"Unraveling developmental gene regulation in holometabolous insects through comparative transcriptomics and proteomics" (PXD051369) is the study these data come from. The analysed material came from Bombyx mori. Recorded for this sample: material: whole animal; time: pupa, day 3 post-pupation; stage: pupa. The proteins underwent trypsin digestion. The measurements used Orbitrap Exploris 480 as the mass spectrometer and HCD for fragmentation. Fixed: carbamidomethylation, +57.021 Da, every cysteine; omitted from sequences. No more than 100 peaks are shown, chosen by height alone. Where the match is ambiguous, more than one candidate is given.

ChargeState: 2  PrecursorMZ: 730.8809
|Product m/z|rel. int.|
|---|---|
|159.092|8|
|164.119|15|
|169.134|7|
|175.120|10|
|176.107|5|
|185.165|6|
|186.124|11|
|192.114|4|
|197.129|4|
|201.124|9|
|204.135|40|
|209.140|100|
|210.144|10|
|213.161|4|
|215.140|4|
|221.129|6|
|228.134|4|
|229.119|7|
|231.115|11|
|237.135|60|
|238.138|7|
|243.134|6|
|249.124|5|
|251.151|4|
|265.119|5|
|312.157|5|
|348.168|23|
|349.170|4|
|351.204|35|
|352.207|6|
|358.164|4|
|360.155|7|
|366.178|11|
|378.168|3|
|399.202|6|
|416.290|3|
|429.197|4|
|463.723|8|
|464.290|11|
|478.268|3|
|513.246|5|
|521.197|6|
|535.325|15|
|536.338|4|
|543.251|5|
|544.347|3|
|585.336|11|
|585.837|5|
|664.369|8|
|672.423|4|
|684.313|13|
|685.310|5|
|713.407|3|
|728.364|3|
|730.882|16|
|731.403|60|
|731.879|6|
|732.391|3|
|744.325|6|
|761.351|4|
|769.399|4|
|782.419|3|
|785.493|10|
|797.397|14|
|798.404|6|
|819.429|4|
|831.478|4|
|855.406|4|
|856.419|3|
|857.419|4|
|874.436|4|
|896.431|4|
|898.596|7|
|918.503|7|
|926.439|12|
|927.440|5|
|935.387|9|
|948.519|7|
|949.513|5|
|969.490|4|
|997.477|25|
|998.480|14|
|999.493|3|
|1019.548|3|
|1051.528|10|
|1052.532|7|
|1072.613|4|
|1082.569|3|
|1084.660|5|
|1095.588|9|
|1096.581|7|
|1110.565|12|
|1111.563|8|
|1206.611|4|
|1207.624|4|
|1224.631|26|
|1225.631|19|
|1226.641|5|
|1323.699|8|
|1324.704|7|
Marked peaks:
y2 +GK	204.135
y3 +F	351.204
y4 +L	464.290
y5 +A	535.325
y6 +E	664.369
y9 +GNL	948.519
y10 +F	1095.588
y11 +E	1224.631
y12 +V	1323.699
b2 +HV	237.135
b3 +E	366.178
b4 +F	513.246
b6 +GN	684.313
b7 +L	797.397
b7 2+	399.202
b8 +E	926.439
b8 2+	463.723
b9 +A	997.477
b10 +L	1110.565
y2-H2O	186.124
y11-H2O	1206.611
b3-H2O	348.168
a2	209.140
a7	769.399
a10	1082.569
precursor 2+	730.882
internal VE-CO	201.124
internal LE-CO	215.140
internal NL	228.134
internal VE	229.119
internal LE	243.134
a2 isotope	210.144
b2 isotope	238.138
b3-H2O isotope	349.170
y3 isotope	352.207
b6 isotope	685.310
b7 isotope	798.404
b8 isotope	927.440
b9 isotope	998.480
b10 isotope	1111.563
y11-H2O isotope	1207.624
y11 isotope	1225.631
y11 2nd isotope	1226.641
y12 isotope	1324.704
Sequence: HVEFGNLEALFGK (0.99)
Modifications: none; Calculated mass: 1459.7460 Da; Matched intensity: 63%; Species: Bombyx mori; Measured neutral mass: 1459.747 Da